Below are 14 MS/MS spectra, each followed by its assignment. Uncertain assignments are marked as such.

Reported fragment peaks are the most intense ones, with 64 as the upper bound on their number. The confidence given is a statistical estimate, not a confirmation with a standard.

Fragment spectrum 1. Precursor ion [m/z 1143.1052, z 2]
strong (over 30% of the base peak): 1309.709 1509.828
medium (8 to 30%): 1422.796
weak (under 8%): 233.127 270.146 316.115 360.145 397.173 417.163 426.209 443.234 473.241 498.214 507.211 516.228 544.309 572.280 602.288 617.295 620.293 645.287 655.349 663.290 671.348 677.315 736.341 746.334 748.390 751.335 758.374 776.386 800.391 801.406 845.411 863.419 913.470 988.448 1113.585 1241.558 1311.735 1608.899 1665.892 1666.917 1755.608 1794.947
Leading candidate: unidentified

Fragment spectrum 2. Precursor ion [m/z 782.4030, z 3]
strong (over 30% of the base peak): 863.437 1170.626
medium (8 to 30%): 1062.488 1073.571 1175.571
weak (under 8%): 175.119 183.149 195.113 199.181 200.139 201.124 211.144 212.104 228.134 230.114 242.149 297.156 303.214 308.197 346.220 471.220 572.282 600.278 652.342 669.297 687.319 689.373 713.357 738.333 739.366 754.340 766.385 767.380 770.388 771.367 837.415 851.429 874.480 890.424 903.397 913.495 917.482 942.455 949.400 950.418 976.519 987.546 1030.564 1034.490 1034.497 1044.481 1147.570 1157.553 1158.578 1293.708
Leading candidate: EYLGHSS[Formyl]FLLPPLPNTQFTR
Confidence in the match: 80%
Lower-ranked matches: EYLGHS[Formyl]SFLLPPLPNTQFTR (confidence 5%); none of these (confidence 15%)
Peaks accounted for (top candidate): 175.119 y1 | 183.149 LP-CO internal | 195.113 PP internal | 211.144 LP internal | 212.104 PN internal | 230.114 TQ internal | 308.197 LPP internal | 572.282 a5 | 600.278 b5 | 652.342 y5 | 669.297 b6-H2O | 766.385 y6 | 863.437 y7 | 949.400 b8 | 976.519 y8 | 1034.490 a9 | 1044.481 b9-H2O | 1062.488 b9 | 1073.571 y9 | 1147.570 a10 | 1157.553 b10-H2O | 1170.626 y10 | 1175.571 b10

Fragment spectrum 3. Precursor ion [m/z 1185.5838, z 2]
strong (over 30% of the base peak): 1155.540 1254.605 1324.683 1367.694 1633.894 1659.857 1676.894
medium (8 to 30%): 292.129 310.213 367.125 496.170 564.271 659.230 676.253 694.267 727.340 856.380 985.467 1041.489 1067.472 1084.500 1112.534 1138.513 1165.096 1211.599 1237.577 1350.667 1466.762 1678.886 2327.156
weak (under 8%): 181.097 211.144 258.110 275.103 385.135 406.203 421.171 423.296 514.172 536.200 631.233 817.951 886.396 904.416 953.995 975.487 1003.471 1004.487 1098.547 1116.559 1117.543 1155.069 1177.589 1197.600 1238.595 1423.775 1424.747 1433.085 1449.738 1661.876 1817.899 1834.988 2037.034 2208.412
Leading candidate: YQEDGTPLVIVAGK[Carbamyl]EYGTGSSR
Confidence in the match: 80%
Lower-ranked matches: none of these (confidence 20%)
Peaks accounted for: 211.144 PL internal | 258.110 QE internal | 275.103 b2-NH3 | 292.129 b2 | 310.213 PLV internal | 406.203 y4 | 421.171 b3 | 423.296 PLVI internal | 536.200 b4 | 564.271 y6 | 676.253 b6-H2O | 694.267 b6 | 727.340 y7 | 856.380 y8 | 886.396 b8-H2O | 904.416 b8 | 985.467 b9-H2O | 1003.471 b9 | 1067.472 y10-NH3 | 1084.500 y10 | 1116.559 b10 | 1138.513 y11-NH3 | 1155.540 y11 | 1197.600 b11-H2O | 1237.577 y12-NH3 | 1254.605 y12 | 1350.667 y13-NH3 | 1367.694 y13 | 1449.738 y14-NH3 | 1466.762 y14 | 1659.857 y16-NH3 | 1676.894 y16 | 1834.988 y18

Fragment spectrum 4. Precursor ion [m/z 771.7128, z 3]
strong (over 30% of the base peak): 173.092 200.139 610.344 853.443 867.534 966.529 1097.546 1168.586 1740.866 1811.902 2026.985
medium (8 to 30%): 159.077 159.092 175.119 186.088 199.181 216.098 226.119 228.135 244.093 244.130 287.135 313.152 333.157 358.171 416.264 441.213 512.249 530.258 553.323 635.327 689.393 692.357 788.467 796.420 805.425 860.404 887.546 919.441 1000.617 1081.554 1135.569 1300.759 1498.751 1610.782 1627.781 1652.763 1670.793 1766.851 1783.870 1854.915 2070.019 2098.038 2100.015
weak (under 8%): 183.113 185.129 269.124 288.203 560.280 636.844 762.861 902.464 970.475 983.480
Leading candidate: none found

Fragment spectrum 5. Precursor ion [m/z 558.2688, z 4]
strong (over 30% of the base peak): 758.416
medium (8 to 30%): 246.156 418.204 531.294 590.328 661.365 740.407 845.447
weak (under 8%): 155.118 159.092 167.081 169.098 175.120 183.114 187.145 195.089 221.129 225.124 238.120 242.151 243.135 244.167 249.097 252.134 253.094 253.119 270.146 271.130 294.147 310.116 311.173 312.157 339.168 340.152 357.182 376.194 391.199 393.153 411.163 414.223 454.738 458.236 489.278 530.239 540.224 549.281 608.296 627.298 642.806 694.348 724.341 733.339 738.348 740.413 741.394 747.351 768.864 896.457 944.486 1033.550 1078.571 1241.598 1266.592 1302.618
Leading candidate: [Carbamyl]-EHSDKPLHDISYAYLGDAR
Confidence in the match: 40%
Lower-ranked matches: EHSDK[Carbamyl]PLHDISYAYLGDAR (confidence 40%); none of these (confidence 20%)
Peaks accounted for (top candidate): 175.120 y1 | 246.156 y2 | 310.116 b2 | 339.168 y6-NH3^2+ | 418.204 y4 | 531.294 y5 | 608.296 b10^2+ | 642.806 b11-H2O^2+ | 694.348 y6 | 724.341 b12-H2O^2+ | 733.339 b12^2+ | 768.864 b13^2+ | 1302.618 b11

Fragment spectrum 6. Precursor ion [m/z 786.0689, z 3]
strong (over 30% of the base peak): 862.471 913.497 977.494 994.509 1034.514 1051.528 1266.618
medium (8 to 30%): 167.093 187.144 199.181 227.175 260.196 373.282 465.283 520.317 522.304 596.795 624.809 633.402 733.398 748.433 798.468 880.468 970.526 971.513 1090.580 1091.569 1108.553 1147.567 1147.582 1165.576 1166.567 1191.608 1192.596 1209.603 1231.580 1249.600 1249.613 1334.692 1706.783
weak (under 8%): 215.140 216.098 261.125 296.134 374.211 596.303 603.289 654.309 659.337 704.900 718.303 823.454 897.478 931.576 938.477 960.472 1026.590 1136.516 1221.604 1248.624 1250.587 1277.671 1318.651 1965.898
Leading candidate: IITH[Carbamidomethyl]PNFNGNTLDNDIM[Oxidation]LIK
Confidence in the match: 70%
Lower-ranked matches: none of these (confidence 30%)
Peaks accounted for: 187.144 y3^2+ | 199.181 a2 | 215.140 IT internal | 216.098 NT internal | 227.175 b2 | 260.196 y2 | 261.125 IM[Oxidation] internal | 296.134 TH[Carbamidomethyl] internal | 373.282 y3 | 374.211 IM[Oxidation]L internal | 520.317 y4 | 522.304 b4 | 624.809 b11-H2O^2+ | 633.402 y5 | 733.398 b6 | 748.433 y6 | 798.468 y7-CH4SO | 862.471 y7 | 880.468 b7 | 913.497 y8-CH4SO | 960.472 y8-NH3 | 977.494 y8 | 994.509 b8 | 1034.514 b9-NH3 | 1051.528 b9 | 1090.580 y9 | 1147.567 b10-H2O | 1165.576 b10 | 1249.600 b11-NH3 | 1266.618 b11 | 1706.783 b15-NH3 | 1965.898 b17-H2O

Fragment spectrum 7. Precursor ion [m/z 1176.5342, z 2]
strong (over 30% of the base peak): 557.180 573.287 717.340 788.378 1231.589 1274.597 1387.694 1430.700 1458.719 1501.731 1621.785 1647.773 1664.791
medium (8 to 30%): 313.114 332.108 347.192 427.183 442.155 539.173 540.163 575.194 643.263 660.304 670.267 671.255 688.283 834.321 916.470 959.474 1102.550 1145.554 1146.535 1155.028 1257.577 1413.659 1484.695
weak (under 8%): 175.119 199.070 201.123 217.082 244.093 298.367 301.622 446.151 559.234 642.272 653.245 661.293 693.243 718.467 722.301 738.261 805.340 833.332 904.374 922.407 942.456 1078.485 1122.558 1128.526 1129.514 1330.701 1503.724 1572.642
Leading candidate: ENSEDIYAGVEWK[Carbamyl]AGSPEAEK
Confidence in the match: 90%
Lower-ranked matches: none
Elemental formula: C101H150N26O39
Intensity explained: 66%
Peaks accounted for: 199.070 SE-H2O internal | 217.082 SE internal | 244.093 b2 | 313.114 b3-H2O | 332.108 SED internal | 347.192 y3 | 427.183 PEAE internal | 442.155 b4-H2O | 446.151 NSED internal | 557.180 b5-H2O | 573.287 y5 | 575.194 b5 | 670.267 b6-H2O | 671.255 b6-NH3 | 688.283 b6 | 717.340 y7 | 788.378 y8 | 833.332 b7-H2O | 834.321 b7-NH3 | 904.374 b8-H2O | 942.456 y9-NH3 | 959.474 y9 | 1128.526 y10-NH3 | 1145.554 y10 | 1257.577 y11-NH3 | 1274.597 y11 | 1413.659 y13-NH3 | 1430.700 y13 | 1484.695 y14-NH3 | 1501.731 y14 | 1647.773 y15-NH3 | 1664.791 y15

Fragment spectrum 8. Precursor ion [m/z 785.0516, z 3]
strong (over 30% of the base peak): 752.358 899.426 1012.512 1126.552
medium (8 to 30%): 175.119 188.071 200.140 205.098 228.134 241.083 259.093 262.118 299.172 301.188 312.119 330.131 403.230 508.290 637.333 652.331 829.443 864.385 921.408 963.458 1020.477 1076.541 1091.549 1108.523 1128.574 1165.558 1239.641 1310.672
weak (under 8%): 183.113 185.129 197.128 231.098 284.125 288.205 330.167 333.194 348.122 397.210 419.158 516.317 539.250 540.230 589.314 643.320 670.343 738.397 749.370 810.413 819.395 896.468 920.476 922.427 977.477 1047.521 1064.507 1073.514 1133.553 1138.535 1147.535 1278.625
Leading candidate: FFHKLM[Oxidation]RDEGLVGSD[Carbamidomethyl]EPFR
Confidence in the match: 20%
Lower-ranked matches: FFHKLM[Oxidation]RDEGLVGSDE[Carbamidomethyl]PFR (confidence 15%); none of these (confidence 65%)
Peaks accounted for (top candidate): 175.119 y1 | 864.385 y7 | 963.458 y8 | 1076.541 y9 | 1091.549 b8 | 1133.553 y10

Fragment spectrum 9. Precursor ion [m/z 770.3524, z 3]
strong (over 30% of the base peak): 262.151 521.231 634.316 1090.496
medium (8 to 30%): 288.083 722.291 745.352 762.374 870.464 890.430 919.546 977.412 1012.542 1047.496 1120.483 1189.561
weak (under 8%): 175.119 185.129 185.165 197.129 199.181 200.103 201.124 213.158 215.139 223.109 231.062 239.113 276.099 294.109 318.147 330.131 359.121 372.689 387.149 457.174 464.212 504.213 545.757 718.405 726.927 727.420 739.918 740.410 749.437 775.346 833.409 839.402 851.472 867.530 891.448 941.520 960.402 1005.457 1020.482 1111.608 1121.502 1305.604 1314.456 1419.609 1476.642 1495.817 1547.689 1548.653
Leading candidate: [Carbamyl]-SYYQHPSAIVDDGAQIGSDSR
Confidence in the match: 85%
Lower-ranked matches: none of these (confidence 15%)
Elemental formula: C97H145N29O37
Intensity explained: 78%
Peaks accounted for: 175.119 y1 | 185.129 AI internal | 185.165 IV-CO internal | 200.103 AQ internal | 213.158 IV internal | 231.062 DD internal | 262.151 y2 | 276.099 b2-H2O | 288.083 DDG internal | 294.109 b2 | 330.131 VDD internal | 359.121 DDGA internal | 372.689 y7-H2O^2+ | 387.149 VDDG internal | 457.174 b3 | 464.212 y4 | 504.213 y5-NH3 | 521.231 y5 | 545.757 b9^2+ | 634.316 y6 | 722.291 b5 | 745.352 y7-NH3 | 762.374 y7 | 833.409 y8 | 890.430 y9 | 977.412 b8 | 1005.457 y10 | 1090.496 b9 | 1120.483 y11 | 1189.561 b10 | 1419.609 b12 | 1476.642 b13 | 1547.689 b14

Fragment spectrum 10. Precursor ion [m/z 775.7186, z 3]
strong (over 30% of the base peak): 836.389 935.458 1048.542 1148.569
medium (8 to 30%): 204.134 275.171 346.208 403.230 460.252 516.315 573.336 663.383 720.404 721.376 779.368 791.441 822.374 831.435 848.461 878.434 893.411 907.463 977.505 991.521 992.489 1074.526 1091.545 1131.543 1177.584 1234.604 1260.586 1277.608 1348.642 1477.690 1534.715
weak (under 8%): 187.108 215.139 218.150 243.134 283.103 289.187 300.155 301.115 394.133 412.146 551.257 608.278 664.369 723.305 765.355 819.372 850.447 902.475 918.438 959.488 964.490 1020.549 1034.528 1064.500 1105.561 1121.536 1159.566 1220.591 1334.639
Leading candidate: unknown

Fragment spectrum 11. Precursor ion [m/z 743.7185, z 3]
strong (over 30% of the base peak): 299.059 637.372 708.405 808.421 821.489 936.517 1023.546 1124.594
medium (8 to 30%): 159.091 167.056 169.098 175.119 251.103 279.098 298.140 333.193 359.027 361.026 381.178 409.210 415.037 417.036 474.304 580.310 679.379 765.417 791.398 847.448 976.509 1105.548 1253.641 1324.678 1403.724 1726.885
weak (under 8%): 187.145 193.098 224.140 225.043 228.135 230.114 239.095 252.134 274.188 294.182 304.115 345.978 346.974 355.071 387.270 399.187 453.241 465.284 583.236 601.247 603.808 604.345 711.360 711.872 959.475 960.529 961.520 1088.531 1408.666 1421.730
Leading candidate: [Carbamyl]-KPPVDVEPAETSDLAYSLVR
Confidence in the match: 75%
Lower-ranked matches: K[Carbamyl]PPVDVEPAETSDLAYSLVR (confidence 10%); none of these (confidence 15%)
Peaks accounted for (top candidate): 169.098 PA internal | 175.119 y1 | 224.140 b4-H2O^2+ | 251.103 YS internal | 252.134 b2-NH3 | 274.188 y2 | 294.182 PPV internal | 298.140 EPA internal | 304.115 TSD internal | 387.270 y3 | 399.187 PAET internal | 409.210 PPVD internal | 453.241 b8^2+ | 465.284 b4 | 474.304 y4 | 580.310 b5 | 601.247 PAETSD internal | 603.808 b11^2+ | 637.372 y5 | 679.379 b6 | 708.405 y6 | 791.398 b7-NH3 | 808.421 b7 | 821.489 y7 | 936.517 y8 | 976.509 b9 | 1023.546 y9 | 1088.531 b10-NH3 | 1105.548 b10 | 1124.594 y10 | 1253.641 y11 | 1324.678 y12 | 1403.724 y13-H2O | 1408.666 b13 | 1421.730 y13

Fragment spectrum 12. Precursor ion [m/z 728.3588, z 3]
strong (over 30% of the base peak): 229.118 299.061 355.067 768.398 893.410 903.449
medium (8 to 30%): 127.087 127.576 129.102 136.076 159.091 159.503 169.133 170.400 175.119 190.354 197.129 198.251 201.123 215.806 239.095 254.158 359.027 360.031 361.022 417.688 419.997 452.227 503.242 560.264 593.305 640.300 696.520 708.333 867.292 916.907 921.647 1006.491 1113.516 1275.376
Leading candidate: RPN[Deamidated]GQTLPAGASEPVFGPC[Carbamidomethyl]AR
Confidence in the match: 55%
Lower-ranked matches: none of these (confidence 45%)
Peaks accounted for: 175.119 y1 | 254.158 b2 | 452.227 y8^2+ | 503.242 y4 | 560.264 y5 | 708.333 y14^2+ | 768.398 b7 | 903.449 y8

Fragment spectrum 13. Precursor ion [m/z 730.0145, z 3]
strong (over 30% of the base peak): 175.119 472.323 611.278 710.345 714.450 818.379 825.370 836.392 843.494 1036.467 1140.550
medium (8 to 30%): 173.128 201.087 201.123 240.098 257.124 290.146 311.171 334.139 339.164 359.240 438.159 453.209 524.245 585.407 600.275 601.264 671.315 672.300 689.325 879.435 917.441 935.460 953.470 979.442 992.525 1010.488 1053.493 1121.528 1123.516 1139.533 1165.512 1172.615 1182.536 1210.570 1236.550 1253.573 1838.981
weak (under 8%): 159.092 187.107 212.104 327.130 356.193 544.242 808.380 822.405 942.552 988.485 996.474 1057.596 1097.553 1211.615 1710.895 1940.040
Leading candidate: QQVFDAFVAEGK[Carbamyl]DVSAYDR
Confidence in the match: 90%
Lower-ranked matches: none
Elemental formula: C96H142N26O33
Intensity explained: 61%
Peaks accounted for: 175.119 y1 | 187.107 VS internal | 201.087 AE internal | 240.098 b2-NH3 | 257.124 b2 | 290.146 y2 | 334.139 FDA internal | 339.164 b3-NH3 | 356.193 b3 | 453.209 y3 | 524.245 y4 | 600.275 b5-H2O | 601.264 b5-NH3 | 611.278 y5 | 671.315 b6-H2O | 672.300 b6-NH3 | 689.325 b6 | 710.345 y6 | 818.379 b7-H2O | 825.370 y7 | 836.392 b7 | 935.460 b8 | 979.442 y8-NH3 | 988.485 b9-H2O | 996.474 y8 | 1036.467 y9-NH3 | 1053.493 y9 | 1165.512 y10-NH3 | 1182.536 y10 | 1236.550 y11-NH3 | 1253.573 y11

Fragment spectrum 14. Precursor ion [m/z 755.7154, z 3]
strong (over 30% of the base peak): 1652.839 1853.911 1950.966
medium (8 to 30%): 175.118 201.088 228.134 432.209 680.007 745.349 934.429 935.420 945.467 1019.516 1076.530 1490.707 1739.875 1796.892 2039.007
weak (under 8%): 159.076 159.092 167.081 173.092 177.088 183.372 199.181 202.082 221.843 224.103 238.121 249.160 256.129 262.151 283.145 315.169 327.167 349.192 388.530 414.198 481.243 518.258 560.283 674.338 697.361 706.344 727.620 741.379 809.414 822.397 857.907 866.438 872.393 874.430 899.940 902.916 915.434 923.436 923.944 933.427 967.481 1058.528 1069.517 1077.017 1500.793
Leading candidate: INSPGGSPVQSGYIYD[Carbamidomethyl]EIRR
Confidence in the match: 20%
Lower-ranked matches: INSPGGSPVQSGYIYDE[Carbamidomethyl]IRR (confidence 15%); none of these (confidence 65%)
Peaks accounted for (top candidate): 175.118 y1 | 202.082 NS internal | 228.134 b2 | 315.169 b3 | 680.007 y18^3+ | 809.414 b9 | 967.481 y17-NH3^2+ | 1076.530 y19^2+ | 1652.839 y13 | 1739.875 y14 | 1796.892 y15 | 1853.911 y16 | 1950.966 y17

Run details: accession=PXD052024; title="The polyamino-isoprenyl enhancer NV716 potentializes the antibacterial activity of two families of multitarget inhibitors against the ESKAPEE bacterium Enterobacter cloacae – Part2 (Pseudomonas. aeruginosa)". organism=Pseudomonas aeruginosa BWHPSA046. Target proteins of the cyclophostin/cyclipostin analog inhibitor probe CyC32yne were captured from a total lysate of Pseudomonas aeruginosa PAO1 by click-chemistry activity-based protein profiling. Probe-treated lysate was compared with a DMSO control lysate by label-free proteomics. Digestion enzyme: trypsin. These spectra were measured on Q Exactive Plus. The software merged each recognised isotope cluster into one peak at charge 1.